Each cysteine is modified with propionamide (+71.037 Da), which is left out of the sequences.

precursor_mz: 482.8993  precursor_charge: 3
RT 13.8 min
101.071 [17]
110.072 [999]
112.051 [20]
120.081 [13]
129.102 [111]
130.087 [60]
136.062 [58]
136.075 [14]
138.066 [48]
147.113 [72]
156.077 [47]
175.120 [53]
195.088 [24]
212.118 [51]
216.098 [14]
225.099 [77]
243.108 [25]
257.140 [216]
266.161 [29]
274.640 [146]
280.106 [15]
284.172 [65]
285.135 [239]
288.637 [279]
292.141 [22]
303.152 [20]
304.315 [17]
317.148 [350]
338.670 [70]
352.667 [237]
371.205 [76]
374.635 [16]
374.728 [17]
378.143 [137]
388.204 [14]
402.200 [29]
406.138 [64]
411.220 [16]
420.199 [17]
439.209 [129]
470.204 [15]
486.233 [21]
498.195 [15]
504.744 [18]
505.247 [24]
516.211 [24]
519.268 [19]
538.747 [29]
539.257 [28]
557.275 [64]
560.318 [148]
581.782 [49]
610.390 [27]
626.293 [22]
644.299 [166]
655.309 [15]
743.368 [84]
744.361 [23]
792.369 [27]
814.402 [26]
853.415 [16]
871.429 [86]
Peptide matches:
1) HFPGHGAVSADSHK	99%
Modified residues: none
Theoretical neutral mass: 1445.6800 Da
Precursor error: -2.7 ppm
Bond coverage: 12 of 13
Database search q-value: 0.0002
Observed mass: 1445.676 Da
Order not fixed by the main ion series: P3-G4
What each peak is:
101.071 [17] <unassigned>
110.072 [999] <imm(H)>
112.051 [20] <unassigned>
120.081 [13] <imm(F)>
129.102 [111] <y(1)-H2O>
130.087 [60] <y(1)-NH3>
136.062 [58] <unassigned>
136.075 [14] <unassigned>
138.066 [48] <unassigned>
147.113 [72] <y(1)>
156.077 [47] <unassigned>
175.120 [53] <unassigned>
195.088 [24] <internal GH>
212.118 [51] <unassigned>
216.098 [14] <unassigned>
225.099 [77] <internal SH>
243.108 [25] <unassigned>
257.140 [216] <a(2)>
266.161 [29] <y(2)-H2O>
274.640 [146] <unassigned>
280.106 [15] <unassigned>
284.172 [65] <y(2)>
285.135 [239] <b(2)>
288.637 [279] <b(5)++>
292.141 [22] <internal PGH>
303.152 [20] <unassigned>
304.315 [17] <unassigned>
317.148 [350] <b(6)++>
338.670 [70] <unassigned>
352.667 [237] <b(7)++>
371.205 [76] <y(3)>
374.635 [16] <unassigned>
374.728 [17] <unassigned>
378.143 [137] <unassigned>
388.204 [14] <unassigned>
402.200 [29] <b(8)++>
406.138 [64] <unassigned>
411.220 [16] <unassigned>
420.199 [17] <internal PGHGA>
439.209 [129] <b(4)>
470.204 [15] <unassigned>
486.233 [21] <y(4)>
498.195 [15] <unassigned>
504.744 [18] <y(10)++>
505.247 [24] <unassigned>
516.211 [24] <unassigned>
519.268 [19] <internal PGHGAV>
538.747 [29] <b(11)++>
539.257 [28] <y(5)-H2O>
557.275 [64] <y(5)>
560.318 [148] <unassigned>
581.782 [49] <y(12)++>
610.390 [27] <unassigned>
626.293 [22] <y(6)-H2O>
644.299 [166] <y(6)>
655.309 [15] <y(13)++>
743.368 [84] <y(7)>
744.361 [23] <unassigned>
792.369 [27] <unassigned>
814.402 [26] <y(8)>
853.415 [16] <y(9)-H2O>
871.429 [86] <y(9)>

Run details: The protein sample was treated with trypsin for digestion. The instrument was Q Exactive.